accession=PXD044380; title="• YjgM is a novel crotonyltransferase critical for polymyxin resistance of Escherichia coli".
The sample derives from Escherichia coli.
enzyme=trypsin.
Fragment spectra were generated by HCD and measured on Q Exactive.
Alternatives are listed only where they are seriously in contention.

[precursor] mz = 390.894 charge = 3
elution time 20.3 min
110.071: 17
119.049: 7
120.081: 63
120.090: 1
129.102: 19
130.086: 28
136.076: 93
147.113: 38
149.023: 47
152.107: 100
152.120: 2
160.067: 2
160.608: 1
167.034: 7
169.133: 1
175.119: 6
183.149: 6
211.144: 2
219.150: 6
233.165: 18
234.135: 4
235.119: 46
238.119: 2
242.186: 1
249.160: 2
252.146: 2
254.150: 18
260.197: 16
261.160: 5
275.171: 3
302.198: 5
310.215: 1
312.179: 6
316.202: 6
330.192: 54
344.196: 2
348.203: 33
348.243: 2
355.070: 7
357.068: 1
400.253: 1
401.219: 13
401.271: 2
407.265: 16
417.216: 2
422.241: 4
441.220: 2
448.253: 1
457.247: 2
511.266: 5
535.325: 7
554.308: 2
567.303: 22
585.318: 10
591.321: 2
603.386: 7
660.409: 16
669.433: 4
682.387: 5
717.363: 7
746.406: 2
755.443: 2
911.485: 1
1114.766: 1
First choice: HPIYGK(cr)FIK
Assignment confidence: firm, 99%
Alternatives: -
Chemical formula: C59H87N13O12 | Matched intensity: 65% | Species: Escherichia coli | Observed mass: 1169.660 Da | Order not fixed by the main ion series: H1-P2
Explained peaks: 136.08 -> Y immonium | 120.08 -> F immonium | 330.19 -> b3-H2O+ | 235.12 -> b2+ | 147.11 -> y1+ | 348.20 -> b3+ | 130.09 -> y1-NH3+ | 129.10 -> y1-H2O+ | 254.15 -> internal GK(cr) | 233.17 -> internal FI-CO | 110.07 -> H immonium | 660.41 -> y5+ | 260.20 -> y2+ | 407.27 -> y3+ | 401.22 -> internal GK(cr)F | 603.39 -> y4+ | 183.15 -> internal PI-CO | 316.20 -> internal K(cr)F-CO | 302.20 -> y4++ | 511.27 -> b4+ | 261.16 -> internal FI | 211.14 -> internal PI | 344.20 -> internal K(cr)F | 417.22 -> internal YGK(cr) | 242.19 -> y2-H2O+ | 911.49 -> b7+